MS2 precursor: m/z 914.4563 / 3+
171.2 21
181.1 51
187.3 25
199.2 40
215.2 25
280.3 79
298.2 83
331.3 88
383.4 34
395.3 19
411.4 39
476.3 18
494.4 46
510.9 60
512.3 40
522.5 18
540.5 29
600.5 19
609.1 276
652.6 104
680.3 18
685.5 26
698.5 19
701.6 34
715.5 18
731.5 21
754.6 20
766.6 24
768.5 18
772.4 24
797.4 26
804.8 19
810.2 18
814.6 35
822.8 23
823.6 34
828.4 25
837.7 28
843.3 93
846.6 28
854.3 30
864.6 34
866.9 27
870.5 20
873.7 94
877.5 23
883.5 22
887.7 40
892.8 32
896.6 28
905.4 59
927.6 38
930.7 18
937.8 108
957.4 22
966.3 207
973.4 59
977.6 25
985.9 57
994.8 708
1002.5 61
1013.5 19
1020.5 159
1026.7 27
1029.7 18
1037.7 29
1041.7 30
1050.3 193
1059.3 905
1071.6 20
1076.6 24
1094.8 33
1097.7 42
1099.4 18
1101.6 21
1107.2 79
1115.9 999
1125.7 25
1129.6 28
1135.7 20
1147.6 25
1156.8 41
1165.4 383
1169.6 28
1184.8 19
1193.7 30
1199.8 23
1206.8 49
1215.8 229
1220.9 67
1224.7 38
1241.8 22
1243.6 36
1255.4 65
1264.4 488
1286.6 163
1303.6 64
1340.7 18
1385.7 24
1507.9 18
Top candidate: LTPTVIEGGGATNQVPADC(cam)EITADRR, probability 99%
Modifications: carbamidomethylation on C19
Formula: C113H189N35O42S
Theoretical neutral mass: 2740.3450 Da
Explained intensity: 67%
Observed mass: 2740.347 Da
Annotation: 331.3 (y2 +RR) | 731.5 (y6) | 1020.5 (y8 +C(cam)E) | 1303.6 (y11 +PAD) | 652.6 (y11++) | 873.7 (y15++) | 937.8 (y17++ +GA) | 966.3 (y18++ +G) | 994.8 (y19++ +G) | 1059.3 (y20++ +E) | 1115.9 (y21++ +I) | 1165.4 (y22++ +V) | 1215.8 (y23++ +T) | 1264.4 (y24++ +P) | 843.3 (y24+++) | 215.2 (b2 +LT) | 512.3 (b5 +PTV) | 754.6 (b7 +IE) | 1097.7 (b12) | 1002.5 (y8-H2O) | 1286.6 (y11-NH3) | 1385.7 (y12-NH3) | 494.4 (b5-H2O) | 1193.7 (b13-H2O) | 187.3 (a2) | 1050.3 (y20-H2O++ or y20-NH3++)

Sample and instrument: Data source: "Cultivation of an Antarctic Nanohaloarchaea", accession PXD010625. Sample details: run type: fraction series; organism: Candidatus Nanohaloarchaeum antarcticus with Halorubrum lacusprofundi (enrichment co-culture); material: cells (whole cell protein extract); extract: SDS-PAGE gel slice, in-gel trypsin digest; fraction: gel slice below 52 kDa. Cleaved with trypsin. MS instrument: Orbitrap Fusion Lumos. Fragments were measured at unit resolution, so match them within 0.5 m/z.